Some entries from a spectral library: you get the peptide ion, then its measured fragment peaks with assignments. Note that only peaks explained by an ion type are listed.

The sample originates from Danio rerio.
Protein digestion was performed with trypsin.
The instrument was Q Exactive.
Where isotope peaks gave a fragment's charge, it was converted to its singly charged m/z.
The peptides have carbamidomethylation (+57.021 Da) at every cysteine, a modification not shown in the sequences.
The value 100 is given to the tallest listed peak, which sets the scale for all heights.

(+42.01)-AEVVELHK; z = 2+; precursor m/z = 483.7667
102.055;100 "E immonium", 110.071;63 "H immonium", 114.055;73 "b1", 129.102;28 "y1-H2O"
130.086;23 "y1-NH3", 147.113;37 "y1", 243.097;84 "b2", 266.161;30 "y2-H2O"
284.171;61 "y2", 313.187;10 "y5 2+", 342.166;16 "b3", 380.191;12 "int(ELH)"
397.255;29 "y3", 479.259;16 "int(VELH)", 508.285;10 "y4-H2O", 526.296;39 "y4"
625.366;86 "y5", 724.435;42 "y6", 835.467;26 "y7-H2O"
Confidence: confident, 99%

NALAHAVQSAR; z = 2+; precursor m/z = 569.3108
110.072;22 "H immonium", 158.092;30 "a2", 169.060;3 "b2-NH3", 175.119;11 "y1"
181.108;4 "int(AH-CO)", 186.087;41 "b2", 209.103;15 "int(AH)", 271.176;5 "a3"
281.161;3 "b3-H2O", 282.145;6 "b3-NH3", 299.171;35 "b3", 333.188;3 "y3"
370.208;3 "b4", 461.245;10 "y4", 479.273;4 "a5", 507.266;6 "b5"
560.312;30 "y5", 560.792;11 "p-NH3 2+", 578.301;3 "b6", 631.351;49 "y6"
751.378;3 "y7-NH3", 768.410;100 "y7", 839.446;71 "y8", 952.533;27 "y9"
1023.573;8 "y10", 1137.609;57 "p"
Confidence: confident, 99%

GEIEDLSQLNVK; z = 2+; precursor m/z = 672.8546
101.071;32 "Q immonium", 102.055;44 "E immonium", 129.102;89 "y1-H2O", 130.086;37 "y1-NH3"
147.113;73 "y1", 159.076;54 "a2", 187.071;100 "b2", 246.181;22 "y2"
300.155;33 "b3", 358.161;31 "int(IED)", 360.223;43 "y3", 473.305;30 "y4"
688.398;84 "y6", 916.509;97 "y8", 1045.550;90 "y9"
Confidence: confident, 99%

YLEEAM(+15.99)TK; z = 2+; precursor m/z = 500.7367
102.055;2 "E immonium", 129.102;15 "y1-H2O", 130.086;8 "y1-NH3", 136.076;100 "Y immonium"
147.113;16 "y1", 230.150;3 "y2-H2O", 243.134;3 "int(LE)", 248.161;6 "y2"
249.159;55 "a2", 277.154;12 "b2", 331.198;2 "y3-CH4SO", 395.196;3 "y3"
402.235;4 "y4-CH4SO", 466.234;10 "y4", 531.278;4 "y5-CH4SO", 595.276;10 "y5"
660.319;25 "y6-CH4SO", 706.307;7 "y6-H2O", 724.317;33 "y6", 773.401;6 "y7-CH4SO"
837.400;6 "y7"
Confidence: confident, 99%